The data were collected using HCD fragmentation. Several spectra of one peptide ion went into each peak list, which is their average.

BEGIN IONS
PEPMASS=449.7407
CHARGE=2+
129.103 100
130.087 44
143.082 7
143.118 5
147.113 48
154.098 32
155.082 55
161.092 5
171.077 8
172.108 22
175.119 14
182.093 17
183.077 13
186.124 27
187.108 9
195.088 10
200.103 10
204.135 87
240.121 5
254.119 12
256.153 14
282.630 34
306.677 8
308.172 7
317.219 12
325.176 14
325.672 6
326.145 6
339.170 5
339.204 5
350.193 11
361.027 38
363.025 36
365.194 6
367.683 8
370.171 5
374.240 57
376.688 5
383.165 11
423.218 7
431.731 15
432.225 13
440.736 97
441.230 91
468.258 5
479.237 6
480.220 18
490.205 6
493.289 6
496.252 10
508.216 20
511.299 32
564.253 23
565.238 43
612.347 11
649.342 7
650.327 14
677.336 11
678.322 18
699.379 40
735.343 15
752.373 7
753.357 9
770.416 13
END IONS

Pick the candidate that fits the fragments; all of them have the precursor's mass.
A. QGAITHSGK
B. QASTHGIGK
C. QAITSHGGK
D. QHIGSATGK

B. How many b and y ions match? 5 for A, 14 for B, 8 for C and 5 for D.

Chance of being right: 99%
Peak annotations: y_1-H2O+ 129.103, y_1-NH3+ 130.087, y_1+ 147.113, a_2+ 172.108, b_2-H2O+ 182.093, b_2-NH3+ 183.077, y_2-H2O+ 186.124, y_2-NH3+ 187.108, internal HG 195.088, b_2+ 200.103, y_2+ 204.135, b_5-H2O++ 254.119, y_5++ 256.153, b_6-H2O++ 282.630, y_6++ 306.677, internal HGI 308.172, y_3+ 317.219, internal STH 326.145, b_7-H2O++ 339.170, y_7++ 350.193, internal HGIG 365.194, b_8-H2O++ 367.683, b_4-H2O+ 370.171, y_4+ 374.240, b_8++ 376.688, internal STHG 383.165, parent-H2O++ 440.736, parent-NH3++ 441.230, b_5-NH3+ 508.216, y_5+ 511.299, b_6-H2O+ 564.253, b_6-NH3+ 565.238, y_6+ 612.347, b_7-H2O+ 677.336, b_7-NH3+ 678.322, y_7+ 699.379, b_8-NH3+ 735.343, b_8+ 752.373, y_8+ 770.416